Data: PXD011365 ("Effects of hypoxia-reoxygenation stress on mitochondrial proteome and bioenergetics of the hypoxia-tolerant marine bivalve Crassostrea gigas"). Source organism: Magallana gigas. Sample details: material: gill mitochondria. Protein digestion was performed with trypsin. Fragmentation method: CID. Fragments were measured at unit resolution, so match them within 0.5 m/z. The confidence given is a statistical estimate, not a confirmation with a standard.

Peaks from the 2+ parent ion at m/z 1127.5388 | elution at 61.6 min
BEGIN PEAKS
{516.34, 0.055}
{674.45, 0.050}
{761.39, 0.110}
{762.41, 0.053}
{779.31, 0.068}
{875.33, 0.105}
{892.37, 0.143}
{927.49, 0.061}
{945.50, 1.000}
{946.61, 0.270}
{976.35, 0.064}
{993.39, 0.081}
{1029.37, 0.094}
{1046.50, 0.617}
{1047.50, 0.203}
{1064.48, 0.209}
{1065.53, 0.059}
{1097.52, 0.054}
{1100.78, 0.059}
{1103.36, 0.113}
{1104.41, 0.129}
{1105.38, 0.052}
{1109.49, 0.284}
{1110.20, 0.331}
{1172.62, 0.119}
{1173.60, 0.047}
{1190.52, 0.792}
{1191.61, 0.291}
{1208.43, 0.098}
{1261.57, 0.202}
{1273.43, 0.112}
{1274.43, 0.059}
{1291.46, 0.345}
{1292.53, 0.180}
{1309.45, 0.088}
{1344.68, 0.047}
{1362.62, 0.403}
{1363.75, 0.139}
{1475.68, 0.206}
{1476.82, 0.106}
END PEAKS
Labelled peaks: 516.34 (y6), 674.45 (y8 +GT), 761.39 (y9 +S), 945.50 (y11 +PS), 1046.50 (y12 +T), 1190.52 (y14 +GS), 1261.57 (y15 +A), 1362.62 (y16 +T), 1475.68 (y17 +I), 779.31 (b6), 892.37 (b7 +I), 993.39 (b8 +T), 1064.48 (b9 +A), 1208.43 (b11 +GS), 1309.45 (b12 +T), 927.49 (y11-H2O), 1029.37 (y12-NH3), 1172.62 (y14-H2O), 1344.68 (y16-H2O), 875.33 (b7-NH3), 976.35 (b8-NH3), 1103.36 (b10-H2O), 1104.41 (b10-NH3), 946.61 (y11+i), 1065.53 (b9+i), 1105.38 (b10-NH3+i), 1191.61 (y14+i), 1363.75 (y16+i), 1476.82 (y17+i)
Rank 1: NSYDWIITAGSTPSSGTGPSGAK
Conf.: 0.90
Elemental formula: C97H148N26O36 | Precursor error: +3.6 ppm | Explained intensity: 77% | Cleavages seen: 9 of 22 | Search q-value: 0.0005